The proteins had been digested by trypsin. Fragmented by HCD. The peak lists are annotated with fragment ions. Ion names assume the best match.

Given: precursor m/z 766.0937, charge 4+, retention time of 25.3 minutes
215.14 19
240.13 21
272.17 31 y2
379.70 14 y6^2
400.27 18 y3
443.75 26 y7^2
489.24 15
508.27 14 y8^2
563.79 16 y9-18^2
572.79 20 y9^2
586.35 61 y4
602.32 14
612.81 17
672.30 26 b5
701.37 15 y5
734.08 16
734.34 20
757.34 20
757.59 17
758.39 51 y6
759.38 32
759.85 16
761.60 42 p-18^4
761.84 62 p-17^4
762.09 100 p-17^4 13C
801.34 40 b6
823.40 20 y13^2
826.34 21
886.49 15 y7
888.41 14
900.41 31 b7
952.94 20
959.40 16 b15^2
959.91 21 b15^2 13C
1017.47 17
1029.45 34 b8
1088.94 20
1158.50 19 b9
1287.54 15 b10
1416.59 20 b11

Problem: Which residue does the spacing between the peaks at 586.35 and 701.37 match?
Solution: The peaks are 115.02 apart, matching aspartate (D) with residue mass 115.03.

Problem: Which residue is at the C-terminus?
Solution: R (arginine).

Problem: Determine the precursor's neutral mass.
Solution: 3060.346 Da, from (m/z − 1.00728) × 4.

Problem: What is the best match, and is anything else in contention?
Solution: EQREEEVEEEEKEEDEEKGDWKPR (99%)

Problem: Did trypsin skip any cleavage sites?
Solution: Cleavage was missed after R3, K12 and K18, for a total of 3.

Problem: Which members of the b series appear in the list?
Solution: b5, b6, b7, b8, b9, b10, b11 and b15.

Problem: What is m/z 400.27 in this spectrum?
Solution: The ion at m/z 400.27 is y3, corresponding to the last 3 residues (KPR), charge 1+.